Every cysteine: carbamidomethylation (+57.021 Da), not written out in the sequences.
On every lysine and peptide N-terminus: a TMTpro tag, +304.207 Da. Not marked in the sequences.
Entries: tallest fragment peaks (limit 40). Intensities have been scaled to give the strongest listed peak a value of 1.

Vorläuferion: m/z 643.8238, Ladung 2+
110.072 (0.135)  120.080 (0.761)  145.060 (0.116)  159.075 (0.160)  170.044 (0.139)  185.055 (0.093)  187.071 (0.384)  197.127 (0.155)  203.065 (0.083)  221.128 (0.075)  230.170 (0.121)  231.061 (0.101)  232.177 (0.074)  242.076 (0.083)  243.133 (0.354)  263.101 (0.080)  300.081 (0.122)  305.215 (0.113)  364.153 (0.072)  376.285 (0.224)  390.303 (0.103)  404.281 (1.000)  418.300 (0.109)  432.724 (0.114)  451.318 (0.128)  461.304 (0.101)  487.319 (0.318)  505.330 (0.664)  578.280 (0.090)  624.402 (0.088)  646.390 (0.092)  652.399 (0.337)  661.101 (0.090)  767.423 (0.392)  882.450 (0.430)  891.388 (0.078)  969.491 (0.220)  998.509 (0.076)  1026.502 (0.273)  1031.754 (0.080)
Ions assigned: 120.080 (immonium F) | 145.060 (internal SG) | 159.075 (internal GE-CO) | 185.055 (internal N(+0.98)S-H2O) | 187.071 (internal GE) | 203.065 (internal N(+0.98)S) | 231.061 (internal DN(+0.98)) | 243.133 (y2-H2O) | 263.101 (internal FD) | 305.215 (cleaved tag) | 376.285 (a1) | 404.281 (b1) | 487.319 (b2-H2O) | 505.330 (b2) | 624.402 (a3) | 652.399 (b3) | 767.423 (b4) | 882.450 (b5) | 969.491 (b6) | 998.509 (a7) | 1026.502 (b7)
Possible identities:
1) VTFDN(+0.98)SGEL, probability 99%
Modified residues: deamidation on N5; Chemical formula: C50[13C]7H88N10[15N]2O21; Theoretical neutral mass: 1285.6363 Da; Error: -2.5 ppm; Intensity explained: 76%; Bonds covered: 7 of 8; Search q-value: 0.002; Taxon: Homo sapiens; Precursor neutral mass: 1285.633 Da; Residues the ladder does not order: E8-L9

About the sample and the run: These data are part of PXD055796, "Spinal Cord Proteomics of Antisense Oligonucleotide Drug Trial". The sample was sourced from Homo sapiens. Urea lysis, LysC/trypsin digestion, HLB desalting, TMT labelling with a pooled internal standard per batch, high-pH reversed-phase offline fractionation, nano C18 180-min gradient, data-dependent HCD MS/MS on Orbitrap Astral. Conditions of this sample: run type: fraction series; material: spinal cord tissue; extract: high-pH reversed-phase peptide fraction; fraction: 43. The proteins had been digested by trypsin. Measured on Orbitrap Astral (HCD).